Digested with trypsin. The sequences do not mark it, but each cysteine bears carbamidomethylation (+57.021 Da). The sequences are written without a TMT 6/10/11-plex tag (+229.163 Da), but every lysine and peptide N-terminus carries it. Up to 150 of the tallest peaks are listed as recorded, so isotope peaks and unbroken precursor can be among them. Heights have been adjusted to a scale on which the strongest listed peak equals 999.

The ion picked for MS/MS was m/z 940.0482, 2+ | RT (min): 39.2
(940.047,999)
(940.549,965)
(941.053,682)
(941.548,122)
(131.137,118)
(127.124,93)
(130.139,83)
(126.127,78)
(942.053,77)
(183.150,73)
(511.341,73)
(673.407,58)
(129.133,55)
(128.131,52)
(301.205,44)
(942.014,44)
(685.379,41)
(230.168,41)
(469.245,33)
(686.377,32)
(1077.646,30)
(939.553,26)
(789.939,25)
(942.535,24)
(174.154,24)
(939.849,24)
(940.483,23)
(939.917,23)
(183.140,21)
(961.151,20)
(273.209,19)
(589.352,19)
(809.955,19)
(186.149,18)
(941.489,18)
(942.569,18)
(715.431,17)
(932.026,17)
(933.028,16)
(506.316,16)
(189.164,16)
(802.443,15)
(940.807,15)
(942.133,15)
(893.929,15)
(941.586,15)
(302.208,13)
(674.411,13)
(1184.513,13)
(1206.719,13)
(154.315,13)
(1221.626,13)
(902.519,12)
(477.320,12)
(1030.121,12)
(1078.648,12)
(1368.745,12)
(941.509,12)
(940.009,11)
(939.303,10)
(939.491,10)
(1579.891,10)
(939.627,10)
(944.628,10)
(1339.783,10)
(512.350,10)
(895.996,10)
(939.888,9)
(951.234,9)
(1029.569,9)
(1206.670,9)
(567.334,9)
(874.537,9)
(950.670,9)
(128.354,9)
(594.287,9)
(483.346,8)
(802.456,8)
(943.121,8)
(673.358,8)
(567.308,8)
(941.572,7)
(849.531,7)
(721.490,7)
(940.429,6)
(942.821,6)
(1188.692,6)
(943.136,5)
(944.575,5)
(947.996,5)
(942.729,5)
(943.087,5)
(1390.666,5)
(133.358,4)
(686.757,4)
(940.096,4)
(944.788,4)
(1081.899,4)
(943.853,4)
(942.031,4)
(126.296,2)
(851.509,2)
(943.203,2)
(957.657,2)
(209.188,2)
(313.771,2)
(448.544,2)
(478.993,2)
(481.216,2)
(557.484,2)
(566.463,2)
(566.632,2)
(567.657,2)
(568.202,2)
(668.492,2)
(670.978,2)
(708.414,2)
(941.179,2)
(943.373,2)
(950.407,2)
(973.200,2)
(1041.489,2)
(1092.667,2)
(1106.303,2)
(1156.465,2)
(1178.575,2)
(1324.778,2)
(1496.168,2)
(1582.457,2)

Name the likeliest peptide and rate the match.
#1 APIPLEQVEPAEK 95%

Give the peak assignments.
tag reporter: 126.13
tag reporter: 127.12
tag reporter: 128.13
tag reporter: 129.13
tag reporter: 130.14
tag reporter: 131.14
cleaved tag: 230.17
a1: 273.21
b1: 301.21
b1 isotope: 302.21
a3: 483.35
b3: 511.34
int. PLEQV: 567.31
y4: 673.41
y4 isotope: 674.41
b5: 721.49
y12++: 789.94
y5: 802.46
prec++: 940.05
y7: 1029.57
b8: 1077.65
b8 isotope: 1078.65
b9-H2O: 1188.69
b9: 1206.67
y10: 1368.75

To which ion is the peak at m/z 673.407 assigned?
m/z 673.407 is identified as y4, representing the last 4 residues (PAEK), charge 1+.

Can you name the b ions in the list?
b1, b3, b5, b8 and b9.

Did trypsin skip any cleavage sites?
No missed sites.

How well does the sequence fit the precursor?
Calculation gives m/z 940.0507, hence an error of -2.6 ppm.